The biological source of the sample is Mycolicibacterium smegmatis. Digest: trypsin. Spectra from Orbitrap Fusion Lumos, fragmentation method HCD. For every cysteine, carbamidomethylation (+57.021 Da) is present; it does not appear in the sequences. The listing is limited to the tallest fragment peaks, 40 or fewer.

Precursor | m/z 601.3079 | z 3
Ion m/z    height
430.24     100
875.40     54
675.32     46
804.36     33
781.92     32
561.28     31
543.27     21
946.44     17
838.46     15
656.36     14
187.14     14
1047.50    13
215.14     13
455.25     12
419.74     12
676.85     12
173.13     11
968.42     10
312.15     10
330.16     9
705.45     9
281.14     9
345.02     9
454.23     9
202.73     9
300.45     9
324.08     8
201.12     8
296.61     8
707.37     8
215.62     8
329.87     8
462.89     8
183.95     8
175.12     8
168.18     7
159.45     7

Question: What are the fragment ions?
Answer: 175.12 -> y(1), 430.24 -> y(4), 215.62 -> y(4)(2+), 561.28 -> y(5), 281.14 -> y(5)(2+), 675.32 -> y(6), 804.36 -> y(7), 875.40 -> y(8), 946.44 -> y(9), 215.14 -> b(2), 330.16 -> b(3), 656.36 -> b(7), 312.15 -> b(3)-H2O, 838.46 -> b(9)-H2O, 187.14 -> a(2), 173.13 -> VT-CO internal, 201.12 -> VT internal

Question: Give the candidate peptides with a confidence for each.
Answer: LTDLAAAVTAAENMPSAR
Estimated probability: 99%

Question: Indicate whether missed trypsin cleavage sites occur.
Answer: No missed cleavages.

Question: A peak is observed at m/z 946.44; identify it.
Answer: Assignment for m/z 946.44: y(9), i.e. the last 9 residues (AAENMPSAR), charge 1+.

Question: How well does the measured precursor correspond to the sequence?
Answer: The mass error is -1.2 ppm, as the calculated m/z is 601.3086.

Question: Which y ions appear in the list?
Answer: y1, y4, y5, y6, y7, y8 and y9.